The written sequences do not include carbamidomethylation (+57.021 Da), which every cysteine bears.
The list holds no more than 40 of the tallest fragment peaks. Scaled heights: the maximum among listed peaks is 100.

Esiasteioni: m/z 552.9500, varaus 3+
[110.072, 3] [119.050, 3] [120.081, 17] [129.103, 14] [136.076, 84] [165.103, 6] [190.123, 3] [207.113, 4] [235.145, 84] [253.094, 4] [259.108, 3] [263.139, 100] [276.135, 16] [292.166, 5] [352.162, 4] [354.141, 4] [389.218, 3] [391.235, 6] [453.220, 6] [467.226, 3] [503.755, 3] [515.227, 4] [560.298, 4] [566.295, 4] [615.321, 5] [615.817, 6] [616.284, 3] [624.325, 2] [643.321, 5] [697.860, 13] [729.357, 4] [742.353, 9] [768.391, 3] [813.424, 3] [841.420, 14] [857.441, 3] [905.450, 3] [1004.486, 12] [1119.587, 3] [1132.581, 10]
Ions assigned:
110.072 imm(H)
120.081 imm(F)
136.076 imm(Y)
235.145 a2
253.094 internal HD
263.139 b2
276.135 internal FQ
292.166 internal YK
352.162 internal HDV
354.141 internal THD
389.218 internal FQL
391.235 y3
467.226 internal LTHD
503.755 y8²⁺
515.227 internal HDVY
560.298 y9²⁺
615.321 y10-H2O²⁺
615.817 y10-NH3²⁺
624.325 y10²⁺
697.860 b11²⁺
768.391 y6
905.450 y7
1004.486 b8
1119.587 y9
Top hit: YVFQLTHDVYKPF
Reliability: 0.90
Mods: none
Formula: C82H113N17O20
Calculated monoisotopic mass: 1655.8348 Da
Precursor error: -4.0 ppm
Intensity explained: 81%
Bonds covered: 9 of 12
Residues the ladder does not order: Y1-V2, V9-Y10, P12-F13

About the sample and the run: Sample organism: Homo sapiens. Fragmented using HCD.